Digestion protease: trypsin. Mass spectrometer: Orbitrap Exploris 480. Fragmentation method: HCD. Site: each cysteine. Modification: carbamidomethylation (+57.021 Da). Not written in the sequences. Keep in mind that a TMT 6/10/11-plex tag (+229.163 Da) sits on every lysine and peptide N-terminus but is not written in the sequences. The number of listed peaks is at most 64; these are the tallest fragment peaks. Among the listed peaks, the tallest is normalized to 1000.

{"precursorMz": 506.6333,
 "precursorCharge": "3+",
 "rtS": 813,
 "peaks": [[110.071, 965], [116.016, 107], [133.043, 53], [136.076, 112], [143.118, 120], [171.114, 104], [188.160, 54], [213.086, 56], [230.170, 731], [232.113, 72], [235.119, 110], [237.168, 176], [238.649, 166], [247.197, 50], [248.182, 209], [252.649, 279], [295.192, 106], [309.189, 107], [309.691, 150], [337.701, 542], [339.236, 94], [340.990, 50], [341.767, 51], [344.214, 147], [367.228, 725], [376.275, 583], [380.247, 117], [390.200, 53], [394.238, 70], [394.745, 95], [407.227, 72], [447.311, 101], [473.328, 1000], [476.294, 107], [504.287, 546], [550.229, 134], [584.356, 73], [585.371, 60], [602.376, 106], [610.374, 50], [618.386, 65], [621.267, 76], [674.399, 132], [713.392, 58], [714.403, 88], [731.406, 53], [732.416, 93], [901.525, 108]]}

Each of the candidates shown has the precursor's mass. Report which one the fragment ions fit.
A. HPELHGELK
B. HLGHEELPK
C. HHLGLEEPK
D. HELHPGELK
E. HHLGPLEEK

Answer: C (HHLGLEEPK).

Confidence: almost certain, 99%
Explained peaks:
* 376.275 = y1
* 473.328 = y2
* 237.168 = y2++
* 602.376 = y3
* 731.406 = y4
* 901.525 = y6
* 367.228 = b1
* 504.287 = b2
* 252.649 = b2++
* 309.189 = b3++
* 674.399 = b4
* 337.701 = b4++
* 394.238 = b5++
* 584.356 = y3-H2O
* 713.392 = y4-H2O
* 339.236 = a1
* 476.294 = a2
* 143.118 = internal LG-CO
* 171.114 = internal LG
* 110.071 = immonium H
* 230.170 = tag ion